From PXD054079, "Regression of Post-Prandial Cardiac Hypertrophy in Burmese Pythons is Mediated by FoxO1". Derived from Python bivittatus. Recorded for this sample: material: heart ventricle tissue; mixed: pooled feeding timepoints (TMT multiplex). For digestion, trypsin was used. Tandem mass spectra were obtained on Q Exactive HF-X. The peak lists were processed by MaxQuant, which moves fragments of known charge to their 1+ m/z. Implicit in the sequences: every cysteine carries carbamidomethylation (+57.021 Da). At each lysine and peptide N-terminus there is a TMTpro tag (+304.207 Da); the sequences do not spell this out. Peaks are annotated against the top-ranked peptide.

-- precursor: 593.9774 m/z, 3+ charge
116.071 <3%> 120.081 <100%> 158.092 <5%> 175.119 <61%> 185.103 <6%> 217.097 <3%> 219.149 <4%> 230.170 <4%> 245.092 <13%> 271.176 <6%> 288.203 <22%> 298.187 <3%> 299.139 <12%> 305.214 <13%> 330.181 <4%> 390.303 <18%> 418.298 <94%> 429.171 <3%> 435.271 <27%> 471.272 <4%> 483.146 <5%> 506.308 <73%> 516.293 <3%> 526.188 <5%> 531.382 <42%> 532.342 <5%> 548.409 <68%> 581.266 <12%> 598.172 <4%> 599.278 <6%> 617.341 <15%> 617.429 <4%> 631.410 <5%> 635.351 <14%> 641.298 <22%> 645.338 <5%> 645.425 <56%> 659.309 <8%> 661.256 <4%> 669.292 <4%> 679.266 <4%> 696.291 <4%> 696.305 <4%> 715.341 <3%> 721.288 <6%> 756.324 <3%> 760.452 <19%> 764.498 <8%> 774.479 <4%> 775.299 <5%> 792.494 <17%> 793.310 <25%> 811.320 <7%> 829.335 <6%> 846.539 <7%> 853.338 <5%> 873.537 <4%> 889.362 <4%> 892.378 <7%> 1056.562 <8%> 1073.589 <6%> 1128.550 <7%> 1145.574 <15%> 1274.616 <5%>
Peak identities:
175.119  y1+ +R
288.203  y2+ +I
435.271  y3+ +F
506.308  y4+ +A
659.309  y5+ +E[Cation:Al]
889.362  y7+ +DD
418.298  b1+ +L
531.382  b2+ +L
645.425  b3+ +N
792.494  b4+ +F
1274.616  b8+
158.092  y1-NH3+
271.176  y2-NH3+
641.298  y5-H2O+
756.324  y6-H2O+
774.479  b4-H2O+
390.303  a1+
617.429  a3+
764.498  a4+
120.081  immonium F
305.214  whole tag
Proposed sequence: LLNFVDDEAFIR with an aluminium ion in place of three protons (+23.958 Da) (unlocalised)
Certainty: highly likely, 90%